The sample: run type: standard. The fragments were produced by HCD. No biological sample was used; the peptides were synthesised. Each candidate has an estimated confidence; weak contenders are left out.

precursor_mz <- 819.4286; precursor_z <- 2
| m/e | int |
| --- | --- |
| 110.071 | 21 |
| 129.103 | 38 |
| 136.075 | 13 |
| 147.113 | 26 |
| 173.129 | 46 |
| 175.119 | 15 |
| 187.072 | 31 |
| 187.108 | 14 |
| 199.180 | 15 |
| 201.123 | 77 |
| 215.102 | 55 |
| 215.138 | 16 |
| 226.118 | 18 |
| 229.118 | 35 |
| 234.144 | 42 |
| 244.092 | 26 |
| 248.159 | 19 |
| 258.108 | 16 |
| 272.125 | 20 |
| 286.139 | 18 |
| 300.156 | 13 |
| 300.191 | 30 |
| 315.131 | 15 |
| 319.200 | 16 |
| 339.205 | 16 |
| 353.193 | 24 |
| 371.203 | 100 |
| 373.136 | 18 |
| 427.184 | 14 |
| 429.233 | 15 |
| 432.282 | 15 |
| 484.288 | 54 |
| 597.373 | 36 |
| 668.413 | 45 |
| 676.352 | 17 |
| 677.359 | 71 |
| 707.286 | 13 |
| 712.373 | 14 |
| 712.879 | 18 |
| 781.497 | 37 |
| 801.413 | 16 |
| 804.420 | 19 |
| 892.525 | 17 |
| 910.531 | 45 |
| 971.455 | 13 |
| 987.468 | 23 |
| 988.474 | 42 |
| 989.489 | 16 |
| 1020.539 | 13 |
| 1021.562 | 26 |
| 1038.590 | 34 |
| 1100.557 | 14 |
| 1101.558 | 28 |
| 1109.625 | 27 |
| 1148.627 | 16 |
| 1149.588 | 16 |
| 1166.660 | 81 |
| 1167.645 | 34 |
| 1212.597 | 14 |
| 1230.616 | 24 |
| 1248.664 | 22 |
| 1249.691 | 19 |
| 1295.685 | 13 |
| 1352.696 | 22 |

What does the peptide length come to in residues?
16 residues in total.

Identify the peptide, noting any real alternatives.
  VDAGEGAQELALLHSK (confidence 0.99)

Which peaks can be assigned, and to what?
immonium H at 110.071, y1-H2O at 129.103, y1 at 147.113, int(DA) at 187.072, a2 at 187.108, b2 at 215.102, y2 at 234.144, int(DAG) at 244.092, int(QE) at 258.108, b3 at 286.139, int(AGEG) at 315.131, y3-H2O at 353.193, y3 at 371.203, int(DAGE) at 373.136, y4 at 484.288, y5 at 597.373, y6 at 668.413, y14^2+ at 712.373, y14^2+ isotope at 712.879, y7 at 781.497, y8-H2O at 892.525, y8 at 910.531, y9-NH3 at 1021.562, y9 at 1038.590, y10 at 1109.625, y11-H2O at 1148.627, y11 at 1166.660, y12 at 1295.685, y13 at 1352.696

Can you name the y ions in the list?
y1, y2, y3, y4, y5, y6, y7, y8, y9, y10, y11, y12, y13 and y14.